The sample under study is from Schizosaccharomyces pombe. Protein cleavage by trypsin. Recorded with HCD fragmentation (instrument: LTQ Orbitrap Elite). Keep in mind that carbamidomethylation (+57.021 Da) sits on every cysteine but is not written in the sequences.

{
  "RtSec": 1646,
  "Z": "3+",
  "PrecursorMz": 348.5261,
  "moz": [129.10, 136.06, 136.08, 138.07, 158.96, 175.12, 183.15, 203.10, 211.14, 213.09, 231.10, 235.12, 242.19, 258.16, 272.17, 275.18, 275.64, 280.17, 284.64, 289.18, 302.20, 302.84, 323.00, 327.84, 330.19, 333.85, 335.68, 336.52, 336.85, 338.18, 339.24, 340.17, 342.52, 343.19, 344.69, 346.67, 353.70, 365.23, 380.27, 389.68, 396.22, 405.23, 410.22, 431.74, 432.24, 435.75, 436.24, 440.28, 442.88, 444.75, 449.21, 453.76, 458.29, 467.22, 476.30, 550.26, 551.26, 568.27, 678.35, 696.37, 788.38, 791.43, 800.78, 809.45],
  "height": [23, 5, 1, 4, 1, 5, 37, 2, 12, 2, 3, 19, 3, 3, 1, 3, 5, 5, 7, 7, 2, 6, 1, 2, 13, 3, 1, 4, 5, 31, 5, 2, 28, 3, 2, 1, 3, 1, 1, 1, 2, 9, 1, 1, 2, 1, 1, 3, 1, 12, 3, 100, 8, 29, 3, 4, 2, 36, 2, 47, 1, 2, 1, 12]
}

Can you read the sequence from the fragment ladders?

Since the precursor at m/z 348.5261 has charge 3+, its neutral mass is 1042.556 Da.

Start at 19.018 (water plus a proton) and follow the y series from the C-terminus:
y1 175.12: +156.10 = R
y2 338.18: +163.06 = Y
y3 467.22: +129.04 = E
y4 568.27: +101.05 = T
y5 696.37: +128.10 = K
y6 809.45: +113.08 = L/I
The whole peptide (MH+) lies 234.11 above the last y ion, matching a mass that would fit A + Y, or F + S, or H + P

b series read N-terminus first; origin at a proton (1.007):
b2 235.12: +234.11 = a mass that would fit A + Y, or F + S, or H + P
b4 476.30: +241.18 = a mass that would fit K + L/I

Reading, N- to C-terminus: <234.11>LKTEYR (unresolved stretches are given as masses). L = Leu or Ile.

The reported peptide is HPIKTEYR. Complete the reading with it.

HP accounts for the 234.11 gap (calc. 234.112).
The peptide's calculated mass is 1042.556 Da.

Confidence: confident
Fragment ions:
m/z 136.08: immonium Y
m/z 175.12: y1
m/z 183.15: internal PI-CO
m/z 203.10: internal TE-CO
m/z 211.14: internal PI
m/z 213.09: internal TE-H2O
m/z 231.10: internal TE
m/z 235.12: b2
m/z 242.19: internal IK
m/z 275.64: y4-H2O(2+)
m/z 280.17: b5-H2O(2+)
m/z 284.64: y4(2+)
m/z 289.18: b5(2+)
m/z 302.84: y7(3+)
m/z 330.19: b3-H2O
m/z 338.18: y2
m/z 339.24: internal PIK
m/z 340.17: y5-NH3(2+)
m/z 342.52: p-H2O(3+)
m/z 344.69: b6-H2O(2+)
m/z 353.70: b6(2+)
m/z 396.22: y6-H2O(2+)
m/z 405.23: y6(2+)
m/z 440.28: internal PIKT
m/z 444.75: y7-H2O(2+)
m/z 449.21: y3-H2O
m/z 453.76: y7(2+)
m/z 458.29: b4-H2O
m/z 467.22: y3
m/z 476.30: b4
m/z 550.26: y4-H2O
m/z 568.27: y4
m/z 678.35: y5-H2O
m/z 696.37: y5
m/z 809.45: y6